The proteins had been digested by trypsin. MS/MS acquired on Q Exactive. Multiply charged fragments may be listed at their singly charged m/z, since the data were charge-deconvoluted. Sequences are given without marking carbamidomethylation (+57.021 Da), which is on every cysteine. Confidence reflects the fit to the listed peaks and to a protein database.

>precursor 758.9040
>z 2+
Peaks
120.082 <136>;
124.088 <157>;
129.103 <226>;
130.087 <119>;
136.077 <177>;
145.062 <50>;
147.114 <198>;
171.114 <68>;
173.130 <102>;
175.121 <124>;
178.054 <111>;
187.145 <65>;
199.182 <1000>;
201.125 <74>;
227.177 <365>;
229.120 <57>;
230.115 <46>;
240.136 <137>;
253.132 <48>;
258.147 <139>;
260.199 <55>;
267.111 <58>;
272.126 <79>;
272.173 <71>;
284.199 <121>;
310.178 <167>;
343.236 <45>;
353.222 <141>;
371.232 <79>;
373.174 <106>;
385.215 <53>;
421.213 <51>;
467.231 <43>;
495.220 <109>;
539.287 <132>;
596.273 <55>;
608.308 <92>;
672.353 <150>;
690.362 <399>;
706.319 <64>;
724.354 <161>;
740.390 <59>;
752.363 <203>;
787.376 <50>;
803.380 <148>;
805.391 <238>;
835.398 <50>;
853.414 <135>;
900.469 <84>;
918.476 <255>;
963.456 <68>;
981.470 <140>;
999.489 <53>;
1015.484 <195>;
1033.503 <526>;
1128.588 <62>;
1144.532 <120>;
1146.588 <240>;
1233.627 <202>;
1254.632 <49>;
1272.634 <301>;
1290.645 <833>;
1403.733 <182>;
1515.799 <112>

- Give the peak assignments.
  199.182: a2
1290.645: y11
1033.503: y8
227.177: b2
1272.634: y11-18
1146.588: y9
129.103: y1-18
1233.627: y10
147.114: y1
1015.484: y8-18
1403.733: y12
136.077: immonium Y
310.178: y2
353.222: b4-18
258.147: int LGS
240.136: int LGS-18
539.287: y4
284.199: b3
130.087: y1-17
173.130: int SI-28
608.308: y10-18(2+)
371.232: b4
201.125: int SI
171.114: int LG
229.120: int ID
421.213: y3-17
145.062: int GS
230.115: int TQ
343.236: a4
467.231: int IDHT

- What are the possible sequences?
  LLGSIEIDHTQYK
How sure: high, 99%

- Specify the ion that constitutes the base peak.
  The peak at m/z 199.182 is assigned to a2, which represents the first 2 residues (LL), charge 1+, minus CO.